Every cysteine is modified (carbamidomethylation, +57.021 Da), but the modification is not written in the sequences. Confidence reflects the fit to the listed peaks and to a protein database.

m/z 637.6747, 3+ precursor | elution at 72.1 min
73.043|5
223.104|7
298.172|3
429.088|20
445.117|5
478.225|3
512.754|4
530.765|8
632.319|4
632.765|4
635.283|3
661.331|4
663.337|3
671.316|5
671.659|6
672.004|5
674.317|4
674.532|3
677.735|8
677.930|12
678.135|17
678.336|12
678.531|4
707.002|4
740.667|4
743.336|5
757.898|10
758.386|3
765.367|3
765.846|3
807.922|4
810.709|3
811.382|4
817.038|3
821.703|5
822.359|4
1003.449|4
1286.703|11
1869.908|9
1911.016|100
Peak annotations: 674.317 (y5), 757.898 (y13^2), 298.172 (b3), 1911.016 (precursor)
Candidates, best first: {"SPLVGANLCVLLENHFK": 0.60}

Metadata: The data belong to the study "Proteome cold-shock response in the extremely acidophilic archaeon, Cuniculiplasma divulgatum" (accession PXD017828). Taxon: Cuniculiplasma divulgatum. The study asks how the acidophilic archaeon Cuniculiplasma divulgatum responds to a short cold shock. Triplicate exponential cultures grown at 37 °C were split; one half was placed at 0 °C for 3 h while the other half stayed at 37 °C, and intracellular proteomes were compared by label-free quantification. Sample conditions: strain: S5 (JCM 30642T); material: cells; medium: modified DSMZ medium 88. The enzyme used for digestion was trypsin.